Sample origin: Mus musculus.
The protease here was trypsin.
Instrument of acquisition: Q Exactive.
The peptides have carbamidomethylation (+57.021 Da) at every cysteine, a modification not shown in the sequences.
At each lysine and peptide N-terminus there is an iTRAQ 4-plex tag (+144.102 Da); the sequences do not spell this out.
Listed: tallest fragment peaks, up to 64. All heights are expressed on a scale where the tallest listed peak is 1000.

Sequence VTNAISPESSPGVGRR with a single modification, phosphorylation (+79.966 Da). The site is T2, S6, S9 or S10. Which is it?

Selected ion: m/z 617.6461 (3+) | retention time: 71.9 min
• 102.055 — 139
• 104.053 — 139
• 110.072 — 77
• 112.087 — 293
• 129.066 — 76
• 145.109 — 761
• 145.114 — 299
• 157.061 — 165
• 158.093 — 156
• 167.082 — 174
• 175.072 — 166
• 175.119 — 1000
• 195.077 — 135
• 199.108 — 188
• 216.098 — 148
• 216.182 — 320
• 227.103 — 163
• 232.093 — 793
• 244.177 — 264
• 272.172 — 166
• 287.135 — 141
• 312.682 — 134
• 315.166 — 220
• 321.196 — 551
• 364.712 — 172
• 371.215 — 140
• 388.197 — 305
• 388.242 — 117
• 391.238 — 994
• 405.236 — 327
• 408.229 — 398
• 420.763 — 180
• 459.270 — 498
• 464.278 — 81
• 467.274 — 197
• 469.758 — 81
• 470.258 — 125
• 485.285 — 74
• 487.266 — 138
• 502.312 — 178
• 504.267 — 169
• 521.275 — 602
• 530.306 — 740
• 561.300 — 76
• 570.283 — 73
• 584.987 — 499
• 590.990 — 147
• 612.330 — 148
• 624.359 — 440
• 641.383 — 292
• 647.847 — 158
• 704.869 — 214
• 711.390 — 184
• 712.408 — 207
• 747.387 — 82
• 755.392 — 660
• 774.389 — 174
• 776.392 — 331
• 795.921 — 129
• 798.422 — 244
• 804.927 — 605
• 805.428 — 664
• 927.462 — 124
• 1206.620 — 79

The ion evidence from y8^2+ at 408.229 and y10^2+ at 521.275 matches a modified S6 and not a modification on S9. The evidence from b3 at 459.270 and b4 at 530.306 fits S6 and not T2. Evidence: y7^2+ at 364.712, y8^2+ at 408.229 and y10^2+ at 521.275. Fits S6. Does not fit S10. S6 bears the modification, and the peptide is VTNAIS(+79.97)PESSPGVGRR.

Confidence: near certain, 99%
Annotated peaks: 102.055 -> Imm-E | 112.087 -> Imm-R-17 | 145.109 -> tag ion | 157.061 -> SS-18 internal | 158.093 -> y1-17 | 175.072 -> SS internal | 175.119 -> y1 | 199.108 -> PE-28 internal | 216.098 -> TN internal | 216.182 -> a1 | 227.103 -> PE internal | 244.177 -> b1 | 287.135 -> TNA internal | 312.682 -> y6-17^2+ | 321.196 -> y6^2+ | 364.712 -> y7^2+ | 371.215 -> y3-17 | 388.242 -> y3 | 408.229 -> y8^2+ | 459.270 -> b3 | 467.274 -> PGVGR internal | 502.312 -> a4 | 521.275 -> y10^2+ | 530.306 -> b4 | 584.987 -> parent-98^3+ | 612.330 -> y12-98^2+ | 624.359 -> y6-17 | 641.383 -> y6 | 647.847 -> y13-98^2+ | 704.869 -> y14-98^2+ | 711.390 -> y7-17 | 712.408 -> b6-98 | 755.392 -> y15-98^2+ | 798.422 -> y8-17 | 927.462 -> y9-17